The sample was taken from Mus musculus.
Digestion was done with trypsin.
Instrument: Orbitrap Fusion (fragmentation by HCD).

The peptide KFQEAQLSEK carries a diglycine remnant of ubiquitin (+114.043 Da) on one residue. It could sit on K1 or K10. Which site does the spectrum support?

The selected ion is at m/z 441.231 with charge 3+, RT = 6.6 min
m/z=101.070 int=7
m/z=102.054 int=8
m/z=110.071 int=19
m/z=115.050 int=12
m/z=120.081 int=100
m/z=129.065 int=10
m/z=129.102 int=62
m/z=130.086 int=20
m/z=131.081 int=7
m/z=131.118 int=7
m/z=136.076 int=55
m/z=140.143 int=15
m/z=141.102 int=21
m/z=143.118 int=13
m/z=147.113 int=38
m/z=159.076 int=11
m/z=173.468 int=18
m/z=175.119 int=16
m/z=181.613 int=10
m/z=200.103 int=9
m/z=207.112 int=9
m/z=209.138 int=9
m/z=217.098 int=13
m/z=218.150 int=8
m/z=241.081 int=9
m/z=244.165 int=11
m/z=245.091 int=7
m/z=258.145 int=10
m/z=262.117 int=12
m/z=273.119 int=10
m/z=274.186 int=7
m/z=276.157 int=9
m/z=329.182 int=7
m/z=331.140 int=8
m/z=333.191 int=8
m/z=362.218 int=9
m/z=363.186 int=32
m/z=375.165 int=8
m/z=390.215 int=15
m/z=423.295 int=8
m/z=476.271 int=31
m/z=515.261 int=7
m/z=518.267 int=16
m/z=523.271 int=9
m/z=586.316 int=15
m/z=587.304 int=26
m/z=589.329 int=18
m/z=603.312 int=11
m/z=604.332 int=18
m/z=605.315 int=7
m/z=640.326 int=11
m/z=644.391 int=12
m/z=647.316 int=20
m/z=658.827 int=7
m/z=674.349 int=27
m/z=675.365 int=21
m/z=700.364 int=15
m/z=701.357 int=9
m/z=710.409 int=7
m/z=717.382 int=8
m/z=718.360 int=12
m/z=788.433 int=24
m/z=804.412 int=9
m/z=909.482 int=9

site: K1 | peptide: K(gg)FQEAQLSEK. The observation of y1 at 147.113, y3 at 363.186 and y4 at 476.271 is consistent with K1 and inconsistent with K10.

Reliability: 99%
Labelled peaks: 147.113 [y1], 276.157 [y2], 363.186 [y3], 476.271 [y4], 604.332 [y5], 675.365 [y6], 804.412 [y7], 390.215 [b2], 518.267 [b3], 647.316 [b4], 718.360 [b5], 129.102 [y1-H2O], 130.086 [y1-NH3], 258.145 [y2-H2O], 586.316 [y5-H2O], 587.304 [y5-NH3], 329.182 [y6-H2O++], 515.261 [b8-NH3++], 362.218 [a2], 200.103 [int(AQ)], 101.070 [imm(Q)], 102.054 [imm(E)], 120.081 [imm(F)]